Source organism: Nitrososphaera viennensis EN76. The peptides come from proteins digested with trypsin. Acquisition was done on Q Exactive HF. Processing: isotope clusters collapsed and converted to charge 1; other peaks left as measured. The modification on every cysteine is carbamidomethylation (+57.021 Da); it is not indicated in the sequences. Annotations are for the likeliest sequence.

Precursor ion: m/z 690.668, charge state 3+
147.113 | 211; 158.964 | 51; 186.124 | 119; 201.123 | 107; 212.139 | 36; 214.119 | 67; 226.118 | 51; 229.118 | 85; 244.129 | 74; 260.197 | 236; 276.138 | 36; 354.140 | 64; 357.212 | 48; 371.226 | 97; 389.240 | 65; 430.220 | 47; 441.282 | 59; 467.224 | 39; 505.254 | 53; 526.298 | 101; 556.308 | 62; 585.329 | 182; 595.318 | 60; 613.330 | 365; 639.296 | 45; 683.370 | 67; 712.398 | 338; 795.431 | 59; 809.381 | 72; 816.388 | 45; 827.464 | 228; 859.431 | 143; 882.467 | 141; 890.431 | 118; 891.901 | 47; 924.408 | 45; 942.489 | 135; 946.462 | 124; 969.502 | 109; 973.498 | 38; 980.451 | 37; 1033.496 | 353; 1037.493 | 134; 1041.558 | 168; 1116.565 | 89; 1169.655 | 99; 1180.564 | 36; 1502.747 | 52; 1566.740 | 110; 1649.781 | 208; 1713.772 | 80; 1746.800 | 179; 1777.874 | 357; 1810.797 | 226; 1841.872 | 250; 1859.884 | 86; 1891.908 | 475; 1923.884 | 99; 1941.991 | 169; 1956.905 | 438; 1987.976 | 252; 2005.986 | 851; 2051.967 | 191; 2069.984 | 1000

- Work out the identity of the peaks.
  [(147.113, "y1 +K"), (260.197, "y2 +L"), (389.240, "y3 +E"), (526.298, "y4 +H"), (613.330, "y5 +S"), (712.398, "y6 +V"), (859.431, "y7 +M(ox)"), (430.220, "y7^2+"), (946.462, "y8 +S"), (1033.496, "y9 +S"), (1180.564, "y10 +F"), (1566.740, "y13 +KEE"), (1713.772, "y14 +M(ox)"), (1841.872, "y15 +K"), (1956.905, "y16 +D"), (229.118, "b2 +ID"), (357.212, "b3 +K"), (890.431, "b7"), (1037.493, "b8 +F"), (1810.797, "b15"), (1923.884, "b16 +L"), (371.226, "y3-18"), (595.318, "y5-18"), (795.431, "y7-64"), (882.467, "y8-64"), (969.502, "y9-64"), (1116.565, "y10-64"), (1502.747, "y13-64"), (1649.781, "y14-64"), (1777.874, "y15-64"), (973.498, "b8-64"), (1746.800, "b15-64"), (1859.884, "b16-64"), (201.123, "a2"), (2069.984, "p"), (354.140, "internal SHE"), (467.224, "internal SHEL")]

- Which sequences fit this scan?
  IDKM(ox)KEEFSSM(ox)VSHELK
ID confidence: 99%

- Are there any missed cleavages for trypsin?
  Number missed: 2, directly after K3 and K5.

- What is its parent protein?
  histidine kinase (NVIE_001570, A0A060HME2), residues 397 to 413.